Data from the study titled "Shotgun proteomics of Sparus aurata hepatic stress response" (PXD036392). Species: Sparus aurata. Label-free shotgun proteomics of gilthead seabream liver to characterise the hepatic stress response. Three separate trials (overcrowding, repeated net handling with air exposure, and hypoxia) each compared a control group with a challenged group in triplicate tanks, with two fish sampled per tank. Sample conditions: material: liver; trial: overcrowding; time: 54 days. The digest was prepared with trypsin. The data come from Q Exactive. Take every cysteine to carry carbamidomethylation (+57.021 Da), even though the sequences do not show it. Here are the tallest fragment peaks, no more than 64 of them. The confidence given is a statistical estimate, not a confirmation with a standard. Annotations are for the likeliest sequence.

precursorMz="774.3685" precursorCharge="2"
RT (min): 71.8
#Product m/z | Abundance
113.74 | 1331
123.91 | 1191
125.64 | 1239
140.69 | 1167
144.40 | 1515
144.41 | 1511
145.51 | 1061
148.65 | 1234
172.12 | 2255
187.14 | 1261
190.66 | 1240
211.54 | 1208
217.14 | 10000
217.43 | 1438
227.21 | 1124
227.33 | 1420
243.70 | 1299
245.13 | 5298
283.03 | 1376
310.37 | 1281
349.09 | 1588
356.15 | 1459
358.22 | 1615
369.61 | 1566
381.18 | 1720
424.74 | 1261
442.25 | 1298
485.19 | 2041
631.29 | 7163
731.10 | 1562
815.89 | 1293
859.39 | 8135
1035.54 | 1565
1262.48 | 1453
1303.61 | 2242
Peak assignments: 217.14 a2 | 245.13 b2 | 356.15 internal-PEE | 358.22 b3 | 485.19 internal-PEEE | 631.29 y5 | 859.39 y7 | 1303.61 y11
Possible sequences: {"MILTTEPMPEEEK": 0.90}
Elemental formula: C66H110N14O24S2; Theoretical neutral mass: 1546.7259 Da; Precursor error: -2.2 ppm; Matched intensity: 50%; Cleavages seen: 4 of 12; Protein match: Vesicle amine transport 1 (VAT1, A0A671W5S6); Observed mass: 1546.722 Da